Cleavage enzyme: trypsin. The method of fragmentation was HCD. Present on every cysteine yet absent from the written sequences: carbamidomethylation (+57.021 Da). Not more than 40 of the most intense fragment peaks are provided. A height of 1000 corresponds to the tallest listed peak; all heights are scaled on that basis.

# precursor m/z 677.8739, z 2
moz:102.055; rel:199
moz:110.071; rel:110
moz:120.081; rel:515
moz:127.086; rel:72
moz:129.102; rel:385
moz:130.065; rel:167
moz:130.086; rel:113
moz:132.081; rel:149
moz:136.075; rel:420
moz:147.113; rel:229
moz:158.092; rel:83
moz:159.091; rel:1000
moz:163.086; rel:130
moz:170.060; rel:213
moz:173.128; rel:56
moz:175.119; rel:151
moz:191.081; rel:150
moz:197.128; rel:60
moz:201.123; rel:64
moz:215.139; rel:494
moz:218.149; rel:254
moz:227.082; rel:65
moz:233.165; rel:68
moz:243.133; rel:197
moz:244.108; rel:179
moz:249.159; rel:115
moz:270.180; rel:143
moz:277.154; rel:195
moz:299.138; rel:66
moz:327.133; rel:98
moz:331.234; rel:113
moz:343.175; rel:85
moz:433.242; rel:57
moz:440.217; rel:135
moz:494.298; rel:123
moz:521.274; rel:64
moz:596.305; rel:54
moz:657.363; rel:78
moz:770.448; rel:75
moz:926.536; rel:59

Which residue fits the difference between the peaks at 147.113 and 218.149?
The interval measures 71.036 and matches alanine (A), residue mass 71.037.

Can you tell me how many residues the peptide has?
The peptide is 11 residues long.

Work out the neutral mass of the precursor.
Applying (m/z − 1.00728) × 2 yields 1353.733 Da.

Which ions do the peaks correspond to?
159.091 imm(W)
215.139 a2
136.075 imm(Y)
129.102 y1-H2O
218.149 y2
147.113 y1
102.055 imm(E)
243.133 b2
277.154 int LY
244.108 int WG
270.180 int GVL
440.217 int LYY
494.298 y4
249.159 int LY-CO
130.086 y1-NH3
331.234 y3
327.133 int YY
343.175 int WGV
657.363 y5
770.448 y6
299.138 int YY-CO
201.123 y2-NH3
926.536 y8
433.242 int GVLY

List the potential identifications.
{"LEWGVLYYIAK": "near certain, 99%"}

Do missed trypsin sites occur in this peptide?
None.

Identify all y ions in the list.
y1, y2, y3, y4, y5, y6 and y8.

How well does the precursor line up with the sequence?
Using the theoretical m/z of 677.8739, one obtains an error of 0.0 ppm.

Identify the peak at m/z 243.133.
The peak at m/z 243.133 comes from b2, that is, the first 2 residues (LE), charge 1+.